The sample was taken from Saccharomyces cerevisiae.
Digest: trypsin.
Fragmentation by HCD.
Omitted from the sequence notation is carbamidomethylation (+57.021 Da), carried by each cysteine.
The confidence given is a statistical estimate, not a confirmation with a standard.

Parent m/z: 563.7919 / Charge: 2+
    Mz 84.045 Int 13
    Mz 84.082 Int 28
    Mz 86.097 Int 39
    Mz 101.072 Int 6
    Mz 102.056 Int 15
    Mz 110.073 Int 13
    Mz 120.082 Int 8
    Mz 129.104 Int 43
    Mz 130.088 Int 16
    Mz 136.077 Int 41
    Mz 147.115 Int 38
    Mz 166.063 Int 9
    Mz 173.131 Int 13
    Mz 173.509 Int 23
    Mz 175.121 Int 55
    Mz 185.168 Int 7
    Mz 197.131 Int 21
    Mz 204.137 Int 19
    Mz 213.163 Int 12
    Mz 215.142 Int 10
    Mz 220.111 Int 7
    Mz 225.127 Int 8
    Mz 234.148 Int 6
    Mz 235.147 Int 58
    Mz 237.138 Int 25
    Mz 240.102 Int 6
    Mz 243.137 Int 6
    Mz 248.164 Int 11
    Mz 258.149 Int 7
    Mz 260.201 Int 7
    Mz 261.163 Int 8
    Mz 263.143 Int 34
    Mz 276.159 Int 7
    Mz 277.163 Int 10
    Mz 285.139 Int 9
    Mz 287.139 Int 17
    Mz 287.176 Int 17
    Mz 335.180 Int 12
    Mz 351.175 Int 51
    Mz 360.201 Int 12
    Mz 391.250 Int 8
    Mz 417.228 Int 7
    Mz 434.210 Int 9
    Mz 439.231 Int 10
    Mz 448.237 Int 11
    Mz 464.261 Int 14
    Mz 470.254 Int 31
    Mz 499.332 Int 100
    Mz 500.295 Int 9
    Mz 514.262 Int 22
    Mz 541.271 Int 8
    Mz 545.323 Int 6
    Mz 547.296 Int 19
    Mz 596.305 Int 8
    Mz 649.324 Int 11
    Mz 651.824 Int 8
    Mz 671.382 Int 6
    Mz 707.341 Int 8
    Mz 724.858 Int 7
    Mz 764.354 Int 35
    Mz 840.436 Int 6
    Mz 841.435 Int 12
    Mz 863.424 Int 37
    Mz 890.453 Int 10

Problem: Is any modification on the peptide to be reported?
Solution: Negative.

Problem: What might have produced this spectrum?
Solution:
1. VHQQIADMGK (99%)

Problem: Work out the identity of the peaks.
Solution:
- immonium Q-NH3, 84.045
- immonium K-NH3, 84.082
- immonium L/I, 86.097
- immonium Q, 101.072
- immonium H, 110.073
- y1-H2O, 129.104
- y1-NH3, 130.088
- y1, 147.115
- y2, 204.137
- b2, 237.138
- y3, 335.180
- y9++, 514.262
- y8, 890.453

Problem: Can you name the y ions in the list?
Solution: y1, y2, y3, y8 and y9.

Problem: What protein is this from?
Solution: Sulfite reductase [NADPH] subunit beta (MET5, P47169), residues 997 to 1006.